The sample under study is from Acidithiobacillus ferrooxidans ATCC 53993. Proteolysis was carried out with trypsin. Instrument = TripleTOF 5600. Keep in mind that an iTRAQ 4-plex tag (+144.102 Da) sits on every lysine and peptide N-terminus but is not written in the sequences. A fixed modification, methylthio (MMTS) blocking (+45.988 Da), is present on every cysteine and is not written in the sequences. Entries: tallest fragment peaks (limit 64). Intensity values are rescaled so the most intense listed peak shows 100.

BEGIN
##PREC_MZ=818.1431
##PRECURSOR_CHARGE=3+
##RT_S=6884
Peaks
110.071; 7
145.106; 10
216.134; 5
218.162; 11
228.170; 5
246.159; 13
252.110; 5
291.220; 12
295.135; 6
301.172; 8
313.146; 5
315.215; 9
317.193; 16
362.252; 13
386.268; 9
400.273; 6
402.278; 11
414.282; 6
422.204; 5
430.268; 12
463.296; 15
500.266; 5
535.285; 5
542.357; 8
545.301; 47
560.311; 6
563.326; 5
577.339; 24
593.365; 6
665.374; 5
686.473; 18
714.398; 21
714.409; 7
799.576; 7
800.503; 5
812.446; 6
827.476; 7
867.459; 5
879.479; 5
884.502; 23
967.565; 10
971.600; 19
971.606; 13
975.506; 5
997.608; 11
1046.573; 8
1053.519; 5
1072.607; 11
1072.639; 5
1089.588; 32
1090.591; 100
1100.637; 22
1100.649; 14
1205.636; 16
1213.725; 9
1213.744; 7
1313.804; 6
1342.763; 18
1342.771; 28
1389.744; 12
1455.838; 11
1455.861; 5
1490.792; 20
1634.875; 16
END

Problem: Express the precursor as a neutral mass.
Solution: Subtract 1.00728 from the m/z and multiply the result by 3: 2451.407 Da.

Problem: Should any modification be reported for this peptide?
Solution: Nope.

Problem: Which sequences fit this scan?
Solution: GIVKIGDEIEIIGIHNTAK (prob. 0.99)

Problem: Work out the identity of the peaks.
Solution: b10+ at 1342.771, y4+ at 577.339, y7+ at 884.502, y5+ at 714.398, b4+ at 686.473, y3+ at 463.296, b8+ at 1100.649, y2+ at 362.252, b7+ at 971.606, y1+ at 291.220, y8+ at 997.608, b18-H2O++ at 1072.607, b2+ at 315.215, y6+ at 827.476, b5+ at 799.576, b9+ at 1213.744, immonium H at 110.071, y4-NH3+ at 560.311, b3+ at 414.282, b11+ at 1455.861

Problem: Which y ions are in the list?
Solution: y1, y2, y3, y4, y5, y6, y7 and y8.